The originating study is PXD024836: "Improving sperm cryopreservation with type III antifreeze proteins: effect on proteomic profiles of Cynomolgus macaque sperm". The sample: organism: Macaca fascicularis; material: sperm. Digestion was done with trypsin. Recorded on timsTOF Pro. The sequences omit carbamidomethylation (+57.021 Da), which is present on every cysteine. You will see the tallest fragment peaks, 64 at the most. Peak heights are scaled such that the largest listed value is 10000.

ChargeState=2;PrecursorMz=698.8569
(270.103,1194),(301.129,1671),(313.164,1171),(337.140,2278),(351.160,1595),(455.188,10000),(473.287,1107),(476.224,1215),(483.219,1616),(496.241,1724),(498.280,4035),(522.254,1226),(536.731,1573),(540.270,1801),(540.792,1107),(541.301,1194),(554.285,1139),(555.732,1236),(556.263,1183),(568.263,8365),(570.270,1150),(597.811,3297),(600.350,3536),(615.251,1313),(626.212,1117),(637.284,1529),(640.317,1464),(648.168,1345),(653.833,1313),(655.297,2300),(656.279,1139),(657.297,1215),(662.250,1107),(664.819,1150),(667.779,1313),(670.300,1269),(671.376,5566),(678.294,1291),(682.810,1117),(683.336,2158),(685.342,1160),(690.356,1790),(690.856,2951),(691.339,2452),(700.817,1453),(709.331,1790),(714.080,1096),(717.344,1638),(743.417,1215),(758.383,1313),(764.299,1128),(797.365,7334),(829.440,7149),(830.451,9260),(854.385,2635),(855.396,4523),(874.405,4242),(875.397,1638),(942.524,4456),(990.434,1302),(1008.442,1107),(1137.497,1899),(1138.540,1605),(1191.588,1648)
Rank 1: TTDHISAAGPWLK [0.99]
Modified residues: none
Formula: C63H97N17O19
Theoretical neutral mass: 1395.7147 Da
Cleavages seen: 9 of 12
Neutral mass: 1395.699 Da
Specificity: one end was not made by the enzyme
Matched peaks: 600.350: y5 | 671.376: y6 +A | 829.440: y8 +SA | 942.524: y9 +I | 597.811: y11^2+ +DH | 455.188: b4 | 568.263: b5 +I | 655.297: b6 +S | 797.365: b8 +AA | 854.385: b9 +G | 476.224: b10^2+ +P | 1137.497: b11 +W | 637.284: b6-H2O | 540.270: a5